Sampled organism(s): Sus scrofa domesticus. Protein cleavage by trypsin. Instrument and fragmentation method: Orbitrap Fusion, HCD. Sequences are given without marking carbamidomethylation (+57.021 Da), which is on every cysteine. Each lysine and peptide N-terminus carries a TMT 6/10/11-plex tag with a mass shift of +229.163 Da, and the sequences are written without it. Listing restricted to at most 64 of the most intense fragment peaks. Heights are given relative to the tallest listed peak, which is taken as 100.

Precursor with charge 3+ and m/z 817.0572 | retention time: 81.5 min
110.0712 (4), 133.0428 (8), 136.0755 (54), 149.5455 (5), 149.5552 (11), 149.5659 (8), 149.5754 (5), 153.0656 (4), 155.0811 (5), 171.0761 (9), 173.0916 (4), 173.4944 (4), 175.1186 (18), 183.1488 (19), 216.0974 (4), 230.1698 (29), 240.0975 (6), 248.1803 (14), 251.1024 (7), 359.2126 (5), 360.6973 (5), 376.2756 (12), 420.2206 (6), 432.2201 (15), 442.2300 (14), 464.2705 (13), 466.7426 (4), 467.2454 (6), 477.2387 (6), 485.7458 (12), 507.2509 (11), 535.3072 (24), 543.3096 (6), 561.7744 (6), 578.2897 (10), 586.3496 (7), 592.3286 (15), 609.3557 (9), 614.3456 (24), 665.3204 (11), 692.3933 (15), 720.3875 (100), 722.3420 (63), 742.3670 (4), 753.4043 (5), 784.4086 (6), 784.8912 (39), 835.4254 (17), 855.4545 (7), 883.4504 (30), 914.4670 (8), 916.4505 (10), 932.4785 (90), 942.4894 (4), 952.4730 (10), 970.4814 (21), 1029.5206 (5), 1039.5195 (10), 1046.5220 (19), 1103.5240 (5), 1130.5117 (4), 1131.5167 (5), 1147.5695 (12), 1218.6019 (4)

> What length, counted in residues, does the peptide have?
Residues: 22.

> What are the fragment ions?
133.0428 [imm. C(cam)], 136.0755 [imm. Y], 155.0811 [int(TA-18)], 173.0916 [int(TA)], 175.1186 [y1], 216.0974 [int(TN)], 230.1698 [intact tag], 251.1024 [int(YS)], 420.2206 [y4], 464.2705 [b2], 466.7426 [y10^2], 507.2509 [y5], 535.3072 [b3], 578.2897 [y6], 592.3286 [b4], 665.3204 [y7], 692.3933 [a5], 720.3875 [b5], 722.3420 [y8], 835.4254 [y9], 855.4545 [a6], 883.4504 [b6], 914.4670 [y10-18], 932.4785 [y10], 942.4894 [a7], 952.4730 [b7-18], 970.4814 [b7], 1046.5220 [y11], 1130.5117 [b8], 1131.5167 [b8 M+1], 1147.5695 [y12], 1218.6019 [y13]

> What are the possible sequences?
SFAGQYSCTATNPIGSASSSAR
Chance of being right: 99%
Runners-up: none

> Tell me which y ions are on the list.
y1, y4, y5, y6, y7, y8, y9, y10, y11, y12 and y13.